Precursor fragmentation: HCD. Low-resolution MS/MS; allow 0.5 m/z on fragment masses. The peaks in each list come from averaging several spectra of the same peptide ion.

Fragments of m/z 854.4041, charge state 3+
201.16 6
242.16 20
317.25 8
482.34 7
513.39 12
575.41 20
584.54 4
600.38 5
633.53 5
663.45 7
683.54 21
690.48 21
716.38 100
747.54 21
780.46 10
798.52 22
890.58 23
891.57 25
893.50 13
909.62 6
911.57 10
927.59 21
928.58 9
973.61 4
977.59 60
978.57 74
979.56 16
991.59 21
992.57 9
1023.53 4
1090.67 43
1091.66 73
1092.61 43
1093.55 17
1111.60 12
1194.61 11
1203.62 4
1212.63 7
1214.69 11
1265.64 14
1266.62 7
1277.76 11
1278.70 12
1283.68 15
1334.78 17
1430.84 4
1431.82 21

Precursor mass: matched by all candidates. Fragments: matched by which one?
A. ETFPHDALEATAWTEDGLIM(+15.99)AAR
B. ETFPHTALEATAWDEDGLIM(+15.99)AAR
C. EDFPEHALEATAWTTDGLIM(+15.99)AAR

Answer: A (ETFPHDALEATAWTEDGLIM(+15.99)AAR).

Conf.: confident, 99%
Annotation: y3 317.25, b12-H2O++ 633.53, y6 690.48, y7 747.54, b7-H2O 780.46, b7 798.52, b8-H2O 893.50, b8 911.57, b17-H2O++ 927.59, y9-H2O 973.61, y9 991.59, y9 13C 992.57, b9-NH3 1023.53, b10 1111.60, b11 1212.63, b12-H2O 1265.64, b12-H2O 13C 1266.62, y11 1278.70, b12 1283.68